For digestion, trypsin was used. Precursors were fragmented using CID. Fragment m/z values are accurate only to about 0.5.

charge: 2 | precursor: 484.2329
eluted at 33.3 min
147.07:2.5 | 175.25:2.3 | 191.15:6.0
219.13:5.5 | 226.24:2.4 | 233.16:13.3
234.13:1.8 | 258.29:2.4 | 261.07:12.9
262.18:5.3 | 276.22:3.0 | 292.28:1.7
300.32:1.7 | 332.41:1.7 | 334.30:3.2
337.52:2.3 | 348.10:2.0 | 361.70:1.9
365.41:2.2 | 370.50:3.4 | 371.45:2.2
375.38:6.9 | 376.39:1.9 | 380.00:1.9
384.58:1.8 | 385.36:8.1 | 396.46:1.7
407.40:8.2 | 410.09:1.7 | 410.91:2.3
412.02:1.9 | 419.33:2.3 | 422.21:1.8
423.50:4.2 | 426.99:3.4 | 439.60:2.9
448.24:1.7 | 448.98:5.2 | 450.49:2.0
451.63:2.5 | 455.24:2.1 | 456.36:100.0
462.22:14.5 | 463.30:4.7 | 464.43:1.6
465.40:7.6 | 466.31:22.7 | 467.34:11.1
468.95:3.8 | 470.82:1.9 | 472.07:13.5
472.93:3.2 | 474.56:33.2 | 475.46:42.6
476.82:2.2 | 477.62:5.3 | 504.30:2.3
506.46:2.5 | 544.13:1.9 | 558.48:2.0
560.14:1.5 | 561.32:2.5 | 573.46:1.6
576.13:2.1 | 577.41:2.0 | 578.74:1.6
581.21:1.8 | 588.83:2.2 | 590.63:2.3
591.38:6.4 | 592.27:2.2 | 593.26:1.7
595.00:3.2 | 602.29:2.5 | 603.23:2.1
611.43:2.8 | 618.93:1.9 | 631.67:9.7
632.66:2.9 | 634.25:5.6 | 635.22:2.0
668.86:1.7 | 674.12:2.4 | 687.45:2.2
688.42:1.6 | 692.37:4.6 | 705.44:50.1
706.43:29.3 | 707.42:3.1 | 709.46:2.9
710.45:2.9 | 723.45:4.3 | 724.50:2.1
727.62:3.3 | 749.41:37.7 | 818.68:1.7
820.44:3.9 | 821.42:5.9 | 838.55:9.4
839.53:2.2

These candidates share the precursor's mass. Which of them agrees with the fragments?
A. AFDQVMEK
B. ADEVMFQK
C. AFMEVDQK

Choose A, AFDQVMEK.

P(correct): 0.99
Fragment annotation: 147.07 [y1], 191.15 [a2], 219.13 [b2], 276.22 [y2], 334.30 [b3], 407.40 [y3], 462.22 [b4], 463.30 [b4 M+1], 475.46 [precursor-H2O²⁺], 561.32 [b5], 692.37 [b6], 749.41 [y6], 821.42 [b7]